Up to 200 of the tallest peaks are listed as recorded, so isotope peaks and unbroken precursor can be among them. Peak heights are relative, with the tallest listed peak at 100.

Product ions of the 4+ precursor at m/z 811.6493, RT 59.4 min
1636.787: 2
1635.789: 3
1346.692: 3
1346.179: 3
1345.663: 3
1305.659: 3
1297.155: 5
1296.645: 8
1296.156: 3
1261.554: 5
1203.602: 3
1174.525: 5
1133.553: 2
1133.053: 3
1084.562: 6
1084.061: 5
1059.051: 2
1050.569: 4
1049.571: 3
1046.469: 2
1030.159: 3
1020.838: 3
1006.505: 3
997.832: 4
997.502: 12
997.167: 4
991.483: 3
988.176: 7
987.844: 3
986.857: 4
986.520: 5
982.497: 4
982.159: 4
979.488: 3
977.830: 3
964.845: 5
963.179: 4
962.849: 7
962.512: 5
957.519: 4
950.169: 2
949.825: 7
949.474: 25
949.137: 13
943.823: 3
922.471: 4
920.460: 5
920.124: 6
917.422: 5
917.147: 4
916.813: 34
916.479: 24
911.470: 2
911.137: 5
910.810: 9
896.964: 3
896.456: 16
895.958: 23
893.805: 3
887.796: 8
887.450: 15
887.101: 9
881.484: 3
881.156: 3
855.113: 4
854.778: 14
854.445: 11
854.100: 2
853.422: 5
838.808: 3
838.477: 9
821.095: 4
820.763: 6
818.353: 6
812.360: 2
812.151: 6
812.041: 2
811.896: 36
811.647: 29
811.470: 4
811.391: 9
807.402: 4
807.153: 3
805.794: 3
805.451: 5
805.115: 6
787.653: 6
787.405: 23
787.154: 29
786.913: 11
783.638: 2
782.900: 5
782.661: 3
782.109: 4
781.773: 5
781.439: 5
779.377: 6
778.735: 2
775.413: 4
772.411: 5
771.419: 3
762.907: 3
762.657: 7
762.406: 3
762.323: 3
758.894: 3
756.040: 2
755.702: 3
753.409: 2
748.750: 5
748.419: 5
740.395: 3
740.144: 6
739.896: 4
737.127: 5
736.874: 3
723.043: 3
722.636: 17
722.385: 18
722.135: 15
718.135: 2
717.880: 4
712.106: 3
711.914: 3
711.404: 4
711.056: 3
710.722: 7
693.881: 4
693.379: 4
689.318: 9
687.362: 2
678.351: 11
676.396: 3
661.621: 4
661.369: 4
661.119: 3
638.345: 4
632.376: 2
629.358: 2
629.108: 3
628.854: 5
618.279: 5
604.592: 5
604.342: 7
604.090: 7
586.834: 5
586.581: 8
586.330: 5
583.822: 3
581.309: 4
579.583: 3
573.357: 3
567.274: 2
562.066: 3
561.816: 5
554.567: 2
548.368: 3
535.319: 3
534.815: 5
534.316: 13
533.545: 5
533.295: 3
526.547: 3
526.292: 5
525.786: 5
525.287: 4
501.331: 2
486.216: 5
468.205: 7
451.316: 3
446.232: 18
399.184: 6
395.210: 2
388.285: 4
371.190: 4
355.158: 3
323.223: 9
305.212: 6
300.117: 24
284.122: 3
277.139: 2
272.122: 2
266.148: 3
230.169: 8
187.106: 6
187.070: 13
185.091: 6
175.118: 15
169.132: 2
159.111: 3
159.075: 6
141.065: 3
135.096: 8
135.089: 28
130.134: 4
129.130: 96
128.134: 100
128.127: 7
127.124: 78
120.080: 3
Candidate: (ac)-AADVSVTHRPPLS(ph)PK(tmtpro)SGAEVEAGDAAER
Assignment confidence: secure, 99%
Formula: C128[13C]7H221N38[15N]2O50P; Theoretical neutral mass: 3242.5893 Da; Mass error: -6.5 ppm; Bonds covered: 17 of 27; Protein match: Ribonucleoprotein PTB-binding 1 (RAVER1, Q8IY67); Organism: Homo sapiens; Precursor neutral mass: 3242.568 Da
Peaks accounted for: 127.12 -> tag reporter, 128.13 -> tag reporter, 128.13 -> tag reporter, 129.13 -> tag reporter, 130.13 -> tag reporter, 175.12 -> y1, 185.09 -> b2, 272.12 -> a3, 300.12 -> b3, 305.21 -> tag ion, 371.19 -> a4, 395.21 -> int(THR), 399.18 -> b4, 446.23 -> y4, 468.21 -> b5-H2O, 486.22 -> b5, 567.27 -> b6-H2O, 618.28 -> y6, 678.35 -> b13-H3PO4²⁺, 689.32 -> y7, 736.87 -> y25⁴⁺, 737.13 -> y25⁴⁺+i, 755.70 -> y19³⁺, 756.04 -> y19³⁺+i, 787.15 -> precursor-H3PO4⁴⁺, 787.41 -> precursor-H3PO4⁴⁺+i, 787.65 -> precursor-H3PO4⁴⁺+2i, 807.15 -> precursor-H2O⁴⁺, 807.40 -> precursor-H2O⁴⁺+i, 811.65 -> precursor⁴⁺, 811.90 -> precursor⁴⁺+i, 812.15 -> precursor⁴⁺+2i, 818.35 -> y8, 853.42 -> y21³⁺, 887.10 -> y22³⁺, 887.45 -> y15-NH3²⁺, 895.96 -> y15²⁺, 896.46 -> y15²⁺+i, 896.96 -> y15²⁺+2i, 917.42 -> y9, 920.12 -> y23³⁺, 920.46 -> y23³⁺+i, 949.14 -> y24³⁺, 949.47 -> y24³⁺+i, 979.49 -> b9, 982.16 -> y25³⁺, 982.50 -> y25³⁺+i, 1046.47 -> y10, 1050.57 -> b18-H3PO4²⁺, 1084.06 -> y19-H3PO4²⁺, 1084.56 -> y19-H3PO4²⁺+i, 1133.05 -> y19²⁺, 1133.55 -> y19²⁺+i, 1174.53 -> y12, 1261.55 -> y13

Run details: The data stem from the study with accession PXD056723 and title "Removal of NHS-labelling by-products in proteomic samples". The study's record names Homo sapiens and Bos taurus. Recorded for this sample: strain: Expi293; material: cell line tryptic peptides; treatment: pooled quench conditions; extract: phosphopeptide enriched (Zr IMAC); pooled channels: Tris, hydroxylamine, methylamine quench. Protease: trypsin. The mass spectrometer used was Orbitrap Ascend, with HCD as the fragmentation method.